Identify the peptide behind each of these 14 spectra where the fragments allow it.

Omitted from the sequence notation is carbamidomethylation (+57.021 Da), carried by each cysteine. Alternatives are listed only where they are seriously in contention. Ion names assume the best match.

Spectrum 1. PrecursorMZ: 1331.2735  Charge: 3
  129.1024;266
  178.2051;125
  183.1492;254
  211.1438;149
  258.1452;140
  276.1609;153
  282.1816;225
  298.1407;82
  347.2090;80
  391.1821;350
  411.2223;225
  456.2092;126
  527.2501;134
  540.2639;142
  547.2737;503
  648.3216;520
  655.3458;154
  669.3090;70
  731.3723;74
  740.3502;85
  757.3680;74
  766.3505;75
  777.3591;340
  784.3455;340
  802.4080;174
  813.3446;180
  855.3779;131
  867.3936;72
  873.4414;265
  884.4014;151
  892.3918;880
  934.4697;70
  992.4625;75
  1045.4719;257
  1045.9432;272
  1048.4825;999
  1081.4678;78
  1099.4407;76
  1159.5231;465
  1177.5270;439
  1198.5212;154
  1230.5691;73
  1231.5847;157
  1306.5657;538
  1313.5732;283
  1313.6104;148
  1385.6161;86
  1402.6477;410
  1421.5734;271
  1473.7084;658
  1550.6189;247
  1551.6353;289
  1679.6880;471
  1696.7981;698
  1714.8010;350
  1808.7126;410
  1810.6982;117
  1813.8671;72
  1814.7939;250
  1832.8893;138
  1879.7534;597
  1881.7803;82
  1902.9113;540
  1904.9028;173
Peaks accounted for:
276.1609,y2 +EK
391.1821,y3 +D
547.2737,y5 +GV
648.3216,y6 +T
777.3591,y7 +E
892.3918,y8 +D
1048.4825,y10 +GV
1177.5270,y11 +E
1306.5657,y12 +E
1421.5734,y13 +D
1550.6189,y14 +E
1679.6880,y15 +E
1808.7126,y16 +E
1879.7534,y17 +A
347.2090,b3 +FKA
731.3723,b7
802.4080,b8 +A
873.4414,b9 +A
1159.5231,b12 +GND
1230.5691,b13 +A
1402.6477,b15 +TA
1473.7084,b16 +A
1902.9113,b21
129.1024,y1-H2O
258.1452,y2-H2O
1814.7939,y37-NH3²⁺
1313.6104,b14-H2O
1385.6161,b15-NH3
1714.8010,b19-H2O
1813.8671,b20-H2O
183.1492,PI-CO internal
211.1438,PI internal
282.1816,API internal
298.1407,APE internal
411.2223,PIAE internal
456.2092,PESAA internal
540.2639,PIAEE internal
669.3090,PIAEEE internal
1551.6353,y14+i
Potential peptides:
- FKAPESAAAGNDATAAGTTVAPIAEEEDEEGVDETGVDEK [almost certain]

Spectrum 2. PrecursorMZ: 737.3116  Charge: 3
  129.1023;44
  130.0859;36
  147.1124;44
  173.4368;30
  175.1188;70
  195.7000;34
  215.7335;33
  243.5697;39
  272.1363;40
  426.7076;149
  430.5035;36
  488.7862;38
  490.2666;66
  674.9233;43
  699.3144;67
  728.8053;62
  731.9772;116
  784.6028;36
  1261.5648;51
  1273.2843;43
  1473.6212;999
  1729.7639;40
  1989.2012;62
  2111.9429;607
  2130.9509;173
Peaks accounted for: no assignments
Potential peptides: not identified

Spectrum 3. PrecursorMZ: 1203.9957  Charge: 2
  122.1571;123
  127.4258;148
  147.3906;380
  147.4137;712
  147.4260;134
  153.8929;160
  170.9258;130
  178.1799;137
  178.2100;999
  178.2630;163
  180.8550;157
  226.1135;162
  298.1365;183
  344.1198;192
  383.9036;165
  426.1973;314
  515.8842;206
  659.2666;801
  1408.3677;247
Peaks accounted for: no assignments
Potential peptides: no confident match

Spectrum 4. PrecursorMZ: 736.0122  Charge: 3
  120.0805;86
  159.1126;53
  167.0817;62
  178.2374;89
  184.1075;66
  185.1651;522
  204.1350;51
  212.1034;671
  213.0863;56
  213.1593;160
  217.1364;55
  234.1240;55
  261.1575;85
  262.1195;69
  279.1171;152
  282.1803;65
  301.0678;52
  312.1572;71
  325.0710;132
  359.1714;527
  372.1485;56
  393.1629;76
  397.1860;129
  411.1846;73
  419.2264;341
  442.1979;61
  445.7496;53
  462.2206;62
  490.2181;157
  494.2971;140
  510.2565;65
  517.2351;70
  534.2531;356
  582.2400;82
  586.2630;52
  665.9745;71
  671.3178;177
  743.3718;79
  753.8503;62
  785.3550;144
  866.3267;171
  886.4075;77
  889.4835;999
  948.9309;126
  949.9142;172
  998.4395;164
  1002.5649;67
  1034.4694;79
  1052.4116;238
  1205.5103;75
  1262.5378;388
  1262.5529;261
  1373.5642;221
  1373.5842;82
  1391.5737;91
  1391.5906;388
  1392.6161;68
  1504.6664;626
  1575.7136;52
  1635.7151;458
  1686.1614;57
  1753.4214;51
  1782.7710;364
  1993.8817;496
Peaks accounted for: no assignments
Potential peptides: unidentified

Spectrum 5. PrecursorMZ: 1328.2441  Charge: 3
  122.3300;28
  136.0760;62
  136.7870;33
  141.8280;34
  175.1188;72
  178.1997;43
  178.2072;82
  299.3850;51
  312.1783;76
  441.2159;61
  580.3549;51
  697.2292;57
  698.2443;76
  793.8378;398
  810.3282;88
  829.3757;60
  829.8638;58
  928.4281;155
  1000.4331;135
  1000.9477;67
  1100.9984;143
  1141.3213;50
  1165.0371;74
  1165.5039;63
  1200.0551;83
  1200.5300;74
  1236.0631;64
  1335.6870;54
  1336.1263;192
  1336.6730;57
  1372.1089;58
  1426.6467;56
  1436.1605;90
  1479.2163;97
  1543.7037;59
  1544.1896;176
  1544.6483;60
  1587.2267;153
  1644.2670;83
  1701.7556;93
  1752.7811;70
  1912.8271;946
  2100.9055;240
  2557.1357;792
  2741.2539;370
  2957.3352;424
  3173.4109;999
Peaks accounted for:
175.1188,y1 +R
312.1783,y2 +H
441.2159,y3 +E
928.4281,y7
793.8378,y13²⁺
1912.8271,y17
1000.4331,y18²⁺ +S
2100.9055,y19 +T
2557.1357,y24
2741.2539,y26 +AI
2957.3352,y28 +SE
1543.7037,y29²⁺ +E
3173.4109,y30 +S
1587.2267,y30²⁺
697.2292,b6
1426.6467,y27-H2O²⁺
136.0760,imm. Y
Potential peptides:
- SDYDTDLSESEAISAAQVTSPASAPSETEDESRDEHR [highly likely]

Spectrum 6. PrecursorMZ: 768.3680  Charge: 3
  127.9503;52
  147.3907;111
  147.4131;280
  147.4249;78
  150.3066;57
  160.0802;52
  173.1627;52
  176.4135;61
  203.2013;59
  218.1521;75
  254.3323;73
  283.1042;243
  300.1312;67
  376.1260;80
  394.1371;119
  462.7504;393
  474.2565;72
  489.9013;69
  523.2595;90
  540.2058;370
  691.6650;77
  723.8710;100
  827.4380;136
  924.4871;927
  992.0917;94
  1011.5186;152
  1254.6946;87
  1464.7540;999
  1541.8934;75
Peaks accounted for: no assignments
Potential peptides: unidentified

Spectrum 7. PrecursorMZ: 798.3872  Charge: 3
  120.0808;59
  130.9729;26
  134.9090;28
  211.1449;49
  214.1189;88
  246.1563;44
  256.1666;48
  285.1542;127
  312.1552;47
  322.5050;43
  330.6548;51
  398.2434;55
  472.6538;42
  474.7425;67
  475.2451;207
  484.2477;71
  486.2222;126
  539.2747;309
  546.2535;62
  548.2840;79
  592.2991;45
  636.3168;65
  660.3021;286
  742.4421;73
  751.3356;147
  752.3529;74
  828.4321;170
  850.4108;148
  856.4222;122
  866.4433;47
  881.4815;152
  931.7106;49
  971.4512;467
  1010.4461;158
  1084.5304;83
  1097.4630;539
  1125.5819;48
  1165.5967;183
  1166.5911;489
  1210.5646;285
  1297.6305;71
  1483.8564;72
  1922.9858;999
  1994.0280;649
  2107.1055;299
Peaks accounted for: no assignments
Potential peptides: none found

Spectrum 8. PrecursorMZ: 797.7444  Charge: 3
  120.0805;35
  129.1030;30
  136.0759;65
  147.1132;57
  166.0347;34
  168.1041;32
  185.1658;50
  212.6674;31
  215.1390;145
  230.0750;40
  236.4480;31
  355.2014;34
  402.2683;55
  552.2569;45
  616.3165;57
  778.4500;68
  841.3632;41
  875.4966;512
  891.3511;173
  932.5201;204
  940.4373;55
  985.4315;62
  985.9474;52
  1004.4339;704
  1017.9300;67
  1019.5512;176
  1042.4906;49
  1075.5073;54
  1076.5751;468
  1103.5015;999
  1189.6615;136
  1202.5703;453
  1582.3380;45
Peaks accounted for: no assignments
Potential peptides: no confident match

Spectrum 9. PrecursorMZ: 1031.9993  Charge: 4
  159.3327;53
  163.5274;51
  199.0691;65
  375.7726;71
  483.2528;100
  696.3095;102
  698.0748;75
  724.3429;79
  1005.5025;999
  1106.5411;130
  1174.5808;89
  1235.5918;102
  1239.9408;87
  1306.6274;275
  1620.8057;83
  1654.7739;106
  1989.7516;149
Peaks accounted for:
1005.5025,y9
1106.5411,y10 +T
1235.5918,y11 +E
1306.6274,y12 +A
483.2528,PGTLN internal
Potential peptides:
- SAESVAETPMEGSRPAQPAEPGTLNPTLAETPAISTMTER [about even]

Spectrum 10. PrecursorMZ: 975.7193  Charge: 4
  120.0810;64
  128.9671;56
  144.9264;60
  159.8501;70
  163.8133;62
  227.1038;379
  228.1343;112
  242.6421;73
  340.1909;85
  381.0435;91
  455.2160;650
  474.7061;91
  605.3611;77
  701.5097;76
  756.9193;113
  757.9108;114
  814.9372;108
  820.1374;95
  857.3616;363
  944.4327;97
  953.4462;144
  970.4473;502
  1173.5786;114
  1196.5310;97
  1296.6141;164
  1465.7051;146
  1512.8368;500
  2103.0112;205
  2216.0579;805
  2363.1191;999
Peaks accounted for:
1512.8368,y13
756.9193,y13²⁺
2216.0579,y19
2363.1191,y20 +F
1465.7051,y25²⁺
228.1343,b3 +VAG
857.3616,b9
970.4473,b10 +L
1196.5310,b12 +PE
227.1038,PE internal
455.2160,EDLP internal
120.0810,imm. F
Potential peptides:
- VAGANEAEDLPEIDIFNTEDEDPQKLEEAKLEAEK [about even]

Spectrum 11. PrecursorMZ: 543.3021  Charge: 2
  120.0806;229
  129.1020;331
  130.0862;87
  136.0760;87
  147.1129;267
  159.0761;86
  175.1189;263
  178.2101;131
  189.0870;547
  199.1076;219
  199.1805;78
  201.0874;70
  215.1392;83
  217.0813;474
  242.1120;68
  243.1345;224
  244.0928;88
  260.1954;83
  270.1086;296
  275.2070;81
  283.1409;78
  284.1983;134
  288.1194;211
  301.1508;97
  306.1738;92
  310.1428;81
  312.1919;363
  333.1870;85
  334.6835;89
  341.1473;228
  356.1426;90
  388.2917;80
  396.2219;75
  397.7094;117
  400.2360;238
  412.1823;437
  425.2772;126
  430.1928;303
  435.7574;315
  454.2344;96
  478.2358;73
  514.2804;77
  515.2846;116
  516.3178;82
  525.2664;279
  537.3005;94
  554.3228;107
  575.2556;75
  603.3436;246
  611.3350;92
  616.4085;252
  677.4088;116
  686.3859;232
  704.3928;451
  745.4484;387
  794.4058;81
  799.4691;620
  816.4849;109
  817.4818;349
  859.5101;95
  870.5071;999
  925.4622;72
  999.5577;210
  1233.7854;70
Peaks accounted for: no assignments
Potential peptides: none found

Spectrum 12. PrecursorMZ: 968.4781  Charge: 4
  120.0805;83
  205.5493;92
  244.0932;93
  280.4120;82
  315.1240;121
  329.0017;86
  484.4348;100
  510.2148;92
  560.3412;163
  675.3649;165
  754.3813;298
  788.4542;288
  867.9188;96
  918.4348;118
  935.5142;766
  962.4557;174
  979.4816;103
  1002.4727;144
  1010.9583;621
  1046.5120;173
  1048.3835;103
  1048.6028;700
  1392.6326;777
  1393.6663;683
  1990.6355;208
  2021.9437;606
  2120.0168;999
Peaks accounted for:
560.3412,y6
675.3649,y7 +D
788.4542,y8 +L
935.5142,y9 +F
1048.6028,y10 +I
918.4348,b8
1046.5120,b9 +K
1010.9583,b19²⁺
2120.0168,b20 +V
979.4816,b27³⁺
867.9188,y16-NH3²⁺
1002.4727,b19-NH3²⁺
244.0932,DQ internal
120.0805,imm. F
Potential peptides:
- M[+15.9949]LGVKDEEKPESTTATTGEVMETDQVIFLDAGALTK [highly likely]

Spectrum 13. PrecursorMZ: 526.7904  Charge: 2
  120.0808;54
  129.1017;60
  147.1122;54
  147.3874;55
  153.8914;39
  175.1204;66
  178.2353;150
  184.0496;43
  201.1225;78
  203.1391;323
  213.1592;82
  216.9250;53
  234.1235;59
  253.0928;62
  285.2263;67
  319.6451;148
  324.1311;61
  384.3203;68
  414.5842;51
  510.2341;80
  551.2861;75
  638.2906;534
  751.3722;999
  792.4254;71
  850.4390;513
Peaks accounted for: no assignments
Potential peptides: unknown

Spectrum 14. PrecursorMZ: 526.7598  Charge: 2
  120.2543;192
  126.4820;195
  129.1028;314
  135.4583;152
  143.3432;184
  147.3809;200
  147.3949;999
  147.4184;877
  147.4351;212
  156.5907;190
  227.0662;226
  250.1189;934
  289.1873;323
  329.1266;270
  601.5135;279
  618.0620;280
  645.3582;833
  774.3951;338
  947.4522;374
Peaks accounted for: no assignments
Potential peptides: no reliable match

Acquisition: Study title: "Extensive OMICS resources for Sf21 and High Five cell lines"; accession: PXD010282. The study's record names Spodoptera frugiperda and Trichoplusia ni. Enzyme used for proteolysis: trypsin. These are deconvoluted peaks, so an ion of higher charge, the precursor included, can appear at its 1+ m/z.